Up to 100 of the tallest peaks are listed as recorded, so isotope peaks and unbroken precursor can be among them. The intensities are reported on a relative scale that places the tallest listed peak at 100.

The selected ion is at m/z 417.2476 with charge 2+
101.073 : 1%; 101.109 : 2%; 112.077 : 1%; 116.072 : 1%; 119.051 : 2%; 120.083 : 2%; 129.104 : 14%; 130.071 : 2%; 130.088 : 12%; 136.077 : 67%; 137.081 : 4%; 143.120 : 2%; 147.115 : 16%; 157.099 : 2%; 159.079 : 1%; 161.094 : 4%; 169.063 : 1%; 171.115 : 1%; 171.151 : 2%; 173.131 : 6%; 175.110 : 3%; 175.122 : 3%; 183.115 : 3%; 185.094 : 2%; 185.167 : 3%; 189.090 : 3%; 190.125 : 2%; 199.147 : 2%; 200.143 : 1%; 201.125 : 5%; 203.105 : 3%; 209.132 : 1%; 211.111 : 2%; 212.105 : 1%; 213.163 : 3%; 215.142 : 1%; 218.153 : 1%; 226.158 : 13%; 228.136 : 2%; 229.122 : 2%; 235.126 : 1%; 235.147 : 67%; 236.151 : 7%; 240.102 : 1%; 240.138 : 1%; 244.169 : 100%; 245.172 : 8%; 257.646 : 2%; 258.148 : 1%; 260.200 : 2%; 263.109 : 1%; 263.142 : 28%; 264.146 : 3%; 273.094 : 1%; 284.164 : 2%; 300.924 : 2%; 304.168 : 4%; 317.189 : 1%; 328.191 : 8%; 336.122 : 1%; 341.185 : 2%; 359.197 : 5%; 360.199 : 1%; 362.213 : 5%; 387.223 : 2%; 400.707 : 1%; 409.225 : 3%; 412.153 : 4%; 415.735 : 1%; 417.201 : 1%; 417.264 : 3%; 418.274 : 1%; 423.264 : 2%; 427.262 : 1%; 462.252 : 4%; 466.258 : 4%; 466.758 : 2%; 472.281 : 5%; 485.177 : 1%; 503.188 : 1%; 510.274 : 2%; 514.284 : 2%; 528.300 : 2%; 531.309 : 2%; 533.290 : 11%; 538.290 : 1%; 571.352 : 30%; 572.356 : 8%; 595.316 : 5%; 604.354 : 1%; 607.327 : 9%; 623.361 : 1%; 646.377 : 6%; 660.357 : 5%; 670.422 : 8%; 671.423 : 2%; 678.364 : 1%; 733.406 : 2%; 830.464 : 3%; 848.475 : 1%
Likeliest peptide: YVVLDPK, probability 0.99
Calculated monoisotopic mass: 832.4695 Da
Intensity explained: 73%
Bond coverage: 6 of 6
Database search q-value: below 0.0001
Fragment assignments: 147.115: y1, 244.169: y2, 359.197: y3, 472.281: y4, 571.352: y5, 670.422: y6, 263.142: b2, 362.213: b3, 129.104: y1-H2O, 130.088: y1-NH3, 226.158: y2-H2O, 341.185: y3-H2O, 235.147: a2, 171.151: int. VV-CO, 185.167: int. VL-CO, 199.147: int. VV, 201.125: int. LD-CO, 213.163: int. VL, 229.122: int. LD, 328.191: int. VLD, 427.262: int. VVLD, 101.109: Imm-K, 136.077: Imm-Y, 137.081: Imm-Y 13C, 236.151: a2 13C, 245.172: y2 13C, 264.146: b2 13C, 360.199: y3 13C, 572.356: y5 13C, 671.423: y6 13C
Probable second peptide in the scan: TSIAWTR, charge 2, m/z 417.73; its peaks: 175.122: y1, 189.090: b2, 462.252: y3, 533.290: y4, 646.377: y5, 733.406: y6

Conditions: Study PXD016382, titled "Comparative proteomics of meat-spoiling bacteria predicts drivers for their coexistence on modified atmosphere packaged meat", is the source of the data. The sample: material: bacterial cells; medium: meat simulation medium; time: exponential growth phase. Proteolysis was carried out with trypsin. MS2 spectra: HCD, acquired on Q Exactive HF-X.